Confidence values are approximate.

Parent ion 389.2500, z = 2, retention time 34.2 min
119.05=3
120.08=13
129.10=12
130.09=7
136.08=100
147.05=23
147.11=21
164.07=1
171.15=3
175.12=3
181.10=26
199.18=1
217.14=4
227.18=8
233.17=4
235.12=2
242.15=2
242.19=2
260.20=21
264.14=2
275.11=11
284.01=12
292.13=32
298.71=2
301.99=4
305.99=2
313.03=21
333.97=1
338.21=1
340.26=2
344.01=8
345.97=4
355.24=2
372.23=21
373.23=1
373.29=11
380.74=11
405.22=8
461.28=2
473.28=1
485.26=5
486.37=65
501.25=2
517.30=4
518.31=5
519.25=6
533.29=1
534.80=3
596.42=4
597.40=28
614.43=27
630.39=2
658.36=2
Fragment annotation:
- y1 +K, 147.11
- y2 +L, 260.20
- y3 +L, 373.29
- y4 +L, 486.37
- y5 +Q, 614.43
- b2 +YQ, 292.13
- b3 +L, 405.22
- b4 +L, 518.31
- y1-H2O, 129.10
- y1-NH3, 130.09
- y2-H2O, 242.19
- y5-NH3, 597.40
- b2-NH3, 275.11
- a2, 264.14
- p-NH3 2+, 380.74
- LL-CO internal, 199.18
- LL internal, 227.18
- QL internal, 242.15
- LLL internal, 340.26
- QLL internal, 355.24
- Y immonium, 136.08
Best candidate: YQLLLK
Chance of being right: 30%
Not ruled out: YQIILK (prob. 30%); YQILLK (prob. 30%)
Mass alone cannot separate the I and L versions.
Observed mass: 776.485 Da

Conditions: organism=Homo sapiens. For digestion, trypsin was used. Fragmented using HCD.